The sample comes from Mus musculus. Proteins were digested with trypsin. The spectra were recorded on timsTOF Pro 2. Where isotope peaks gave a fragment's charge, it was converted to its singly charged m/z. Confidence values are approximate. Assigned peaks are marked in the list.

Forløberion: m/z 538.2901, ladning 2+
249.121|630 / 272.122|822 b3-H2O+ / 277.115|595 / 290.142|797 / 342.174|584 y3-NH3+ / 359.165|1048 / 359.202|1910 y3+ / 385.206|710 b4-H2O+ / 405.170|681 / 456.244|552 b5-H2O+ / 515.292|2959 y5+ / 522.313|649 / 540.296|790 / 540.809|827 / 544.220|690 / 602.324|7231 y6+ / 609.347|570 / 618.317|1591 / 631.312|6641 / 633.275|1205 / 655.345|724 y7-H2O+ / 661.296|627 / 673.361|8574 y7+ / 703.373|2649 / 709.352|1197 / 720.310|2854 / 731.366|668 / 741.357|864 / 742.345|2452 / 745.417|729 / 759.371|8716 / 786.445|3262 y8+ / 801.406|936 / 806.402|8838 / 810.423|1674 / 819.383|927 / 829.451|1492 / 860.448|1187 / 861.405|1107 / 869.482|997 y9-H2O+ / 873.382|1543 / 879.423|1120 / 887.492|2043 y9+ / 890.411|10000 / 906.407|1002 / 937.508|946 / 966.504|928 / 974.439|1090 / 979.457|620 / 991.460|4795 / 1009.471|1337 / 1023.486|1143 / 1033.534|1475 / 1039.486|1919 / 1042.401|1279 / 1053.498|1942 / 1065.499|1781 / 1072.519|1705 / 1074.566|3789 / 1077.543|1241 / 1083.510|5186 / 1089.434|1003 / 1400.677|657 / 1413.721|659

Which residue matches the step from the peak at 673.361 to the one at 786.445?
The spacing of 113.084 matches leucine or isoleucine (L/I), whose residue mass is 113.084.

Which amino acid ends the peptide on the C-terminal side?
Arginine, symbol R.

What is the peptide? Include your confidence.
TSTLASGVPSR
Reliability: secure
Lower-ranked matches: nothing close

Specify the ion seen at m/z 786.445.
Peak at m/z 786.445, assigned y8+: the last 8 residues (LASGVPSR), charge 1+.

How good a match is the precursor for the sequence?
The calculated value is m/z 538.2907, and the resulting error is -1.2 ppm.

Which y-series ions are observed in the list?
y3, y5, y6, y7, y8 and y9.

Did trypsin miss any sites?
Missed sites: 0.